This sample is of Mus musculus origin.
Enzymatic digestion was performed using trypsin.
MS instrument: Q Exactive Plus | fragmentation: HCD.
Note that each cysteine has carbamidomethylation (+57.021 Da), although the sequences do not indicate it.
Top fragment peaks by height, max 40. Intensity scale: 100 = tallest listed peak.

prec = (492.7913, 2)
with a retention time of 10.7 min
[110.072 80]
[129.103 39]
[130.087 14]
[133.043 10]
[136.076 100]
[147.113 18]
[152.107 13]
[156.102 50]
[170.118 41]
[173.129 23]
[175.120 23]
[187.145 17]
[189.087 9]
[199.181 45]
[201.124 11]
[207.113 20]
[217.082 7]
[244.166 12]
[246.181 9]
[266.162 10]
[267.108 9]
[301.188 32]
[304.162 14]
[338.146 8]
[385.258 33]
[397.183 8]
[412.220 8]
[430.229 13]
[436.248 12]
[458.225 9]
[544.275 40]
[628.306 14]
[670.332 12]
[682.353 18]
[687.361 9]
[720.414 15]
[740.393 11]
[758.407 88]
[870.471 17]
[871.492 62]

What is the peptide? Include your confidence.
ILK[+86.0368]NEGPK (strong)

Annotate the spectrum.
147.11 y1, 244.17 y2, 301.19 y3, 430.23 y4, 544.28 y5, 758.41 y6, 871.49 y7, 436.25 y7++, 129.10 y1-H2O, 130.09 y1-NH3, 412.22 y4-H2O, 740.39 y6-H2O, 199.18 a2, 458.23 K[+86.0368]NE internal

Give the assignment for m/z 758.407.
The m/z 758.407 peak is y6, meaning the last 6 residues (KNEGPK), charge 1+.